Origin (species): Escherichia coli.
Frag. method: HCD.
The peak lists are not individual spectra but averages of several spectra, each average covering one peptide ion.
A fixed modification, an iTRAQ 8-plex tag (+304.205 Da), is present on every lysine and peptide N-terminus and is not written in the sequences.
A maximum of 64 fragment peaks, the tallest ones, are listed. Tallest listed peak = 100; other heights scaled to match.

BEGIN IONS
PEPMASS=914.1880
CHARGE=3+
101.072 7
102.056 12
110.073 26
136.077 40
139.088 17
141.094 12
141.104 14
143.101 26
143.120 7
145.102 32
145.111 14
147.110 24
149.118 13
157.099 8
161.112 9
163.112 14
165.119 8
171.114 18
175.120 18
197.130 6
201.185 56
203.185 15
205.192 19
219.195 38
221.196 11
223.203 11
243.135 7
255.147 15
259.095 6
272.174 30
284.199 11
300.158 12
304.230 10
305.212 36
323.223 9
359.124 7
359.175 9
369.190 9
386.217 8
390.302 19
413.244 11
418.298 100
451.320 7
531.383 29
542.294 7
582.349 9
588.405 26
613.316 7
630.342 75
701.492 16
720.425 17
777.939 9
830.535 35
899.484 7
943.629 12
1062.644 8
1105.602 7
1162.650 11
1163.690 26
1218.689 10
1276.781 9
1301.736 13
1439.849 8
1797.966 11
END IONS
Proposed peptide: ILGLEIGADDYITKPFNPR (very high)
Theoretical neutral mass: 2739.5421 Da; Share of listed intensity explained: 61%; Source protein: Aerobic respiration control protein ArcA (arcA, P0A9Q1); Protein's organism: Escherichia coli; Order not shown by the fragments: G7-D9, P15-F16
Identified fragments: 175.120 -> y1 +R, 272.174 -> y2 +P, 386.217 -> y3 +N, 630.342 -> y5 +PF, 1062.644 -> y6 +K, 1163.690 -> y7 +T, 582.349 -> y7^2+, 1276.781 -> y8 +I, 1439.849 -> y9 +Y, 720.425 -> y9^2+, 777.939 -> y10^2+ +D, 1797.966 -> y13 +GAD, 899.484 -> y13^2+, 1105.602 -> y17^2+, 418.298 -> b1 +I, 531.383 -> b2 +L, 588.405 -> b3 +G, 701.492 -> b4 +L, 830.535 -> b5 +E, 943.629 -> b6 +I, 1301.736 -> b10, 255.147 -> y2-17, 369.190 -> y3-17, 613.316 -> y5-17, 390.302 -> a1, 143.120 -> internal LG-28, 171.114 -> internal LG, 243.135 -> internal LE, 284.199 -> internal LGL, 300.158 -> internal GLE, 359.124 -> internal GADD, 359.175 -> internal PFN, 413.244 -> internal LGLE, 102.056 -> imm. E, 136.077 -> imm. Y, 305.212 -> whole tag